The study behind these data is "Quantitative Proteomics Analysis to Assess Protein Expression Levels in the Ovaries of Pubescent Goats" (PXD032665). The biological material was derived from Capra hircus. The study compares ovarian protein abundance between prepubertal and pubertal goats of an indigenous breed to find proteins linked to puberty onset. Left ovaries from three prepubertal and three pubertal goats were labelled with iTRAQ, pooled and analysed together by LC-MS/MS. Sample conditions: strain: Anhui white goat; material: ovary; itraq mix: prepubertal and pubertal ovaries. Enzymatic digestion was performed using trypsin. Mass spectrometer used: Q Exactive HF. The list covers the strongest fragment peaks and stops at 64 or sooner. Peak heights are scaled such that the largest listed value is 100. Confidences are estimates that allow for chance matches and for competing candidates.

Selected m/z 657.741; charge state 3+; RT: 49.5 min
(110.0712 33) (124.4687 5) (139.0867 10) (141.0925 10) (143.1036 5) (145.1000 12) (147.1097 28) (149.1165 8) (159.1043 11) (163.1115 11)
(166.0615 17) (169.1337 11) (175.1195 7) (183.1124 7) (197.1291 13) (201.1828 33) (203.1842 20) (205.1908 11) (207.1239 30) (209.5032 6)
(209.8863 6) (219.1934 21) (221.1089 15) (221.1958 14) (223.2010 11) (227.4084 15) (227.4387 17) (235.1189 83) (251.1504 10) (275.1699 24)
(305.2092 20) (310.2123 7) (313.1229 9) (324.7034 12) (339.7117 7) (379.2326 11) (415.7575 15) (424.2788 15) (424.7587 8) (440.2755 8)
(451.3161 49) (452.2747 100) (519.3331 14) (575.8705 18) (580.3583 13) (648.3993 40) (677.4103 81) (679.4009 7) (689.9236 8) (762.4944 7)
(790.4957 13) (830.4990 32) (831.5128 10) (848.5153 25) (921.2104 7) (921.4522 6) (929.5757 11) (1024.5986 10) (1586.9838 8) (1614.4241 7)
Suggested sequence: (itraq8)-FPVISVPHLPEK(itraq8) (confidence 0.90)
Mods: an iTRAQ 8-plex tag on the N-terminus and an iTRAQ 8-plex tag on K12; Matched intensity: 40%; Cleavages seen: 8 of 11; Observed mass: 1970.201 Da
Fragment ions:
110.0712,H immonium
305.2092,intact tag
310.2123,int. PVI
451.3161,y1
452.2747,b1
580.3583,y2
648.3993,b3
677.4103,y3
790.4957,y4
830.4990,b5-H2O
848.5153,b5
929.5757,b6-H2O
1024.5986,y6